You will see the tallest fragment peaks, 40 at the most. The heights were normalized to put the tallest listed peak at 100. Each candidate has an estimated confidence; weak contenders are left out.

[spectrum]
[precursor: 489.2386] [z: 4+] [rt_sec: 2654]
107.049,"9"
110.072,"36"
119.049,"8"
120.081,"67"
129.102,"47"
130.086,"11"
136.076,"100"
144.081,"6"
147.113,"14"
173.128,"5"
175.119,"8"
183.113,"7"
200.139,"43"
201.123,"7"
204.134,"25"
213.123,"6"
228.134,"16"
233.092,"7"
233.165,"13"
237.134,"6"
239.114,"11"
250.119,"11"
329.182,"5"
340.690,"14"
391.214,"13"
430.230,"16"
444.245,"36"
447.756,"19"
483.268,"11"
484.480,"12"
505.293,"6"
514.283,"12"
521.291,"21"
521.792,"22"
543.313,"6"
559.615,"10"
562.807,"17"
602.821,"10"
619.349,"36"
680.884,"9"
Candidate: NYDKDQYFLTHVPEGK
Chance of being right: 0.90
Modified residues: none
Precursor error: -0.8 ppm
Cleavages seen: 5 of 15
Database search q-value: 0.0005
Protein: ATP-dependent zinc metalloprotease FtsH (ftsH, P37476)
Species: Bacillus subtilis
Order not shown by the fragments: N1-Y2, D3-Y7, F8-V12, P13-E14
Ion assignments:
136.076 imm. Y
120.081 imm. F
129.102 y(1)-H2O
110.072 imm. H
204.134 y(2)
430.230 y(4)
147.113 y(1)
514.283 y(9)²⁺
130.086 y(1)-NH3
239.114 internal TH
250.119 a(2)
559.615 y(14)³⁺
237.134 internal HV

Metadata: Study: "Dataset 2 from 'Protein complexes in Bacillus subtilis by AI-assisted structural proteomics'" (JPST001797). Sample origin: Bacillus subtilis subsp. subtilis str. 168. Conditions of this sample: strain: 168; material: cell debris (insoluble fraction); treatment: in-cell crosslinking with DSSO; fraction: SCX 14. Peptides were generated by digestion with trypsin. The instrument was Q Exactive HF.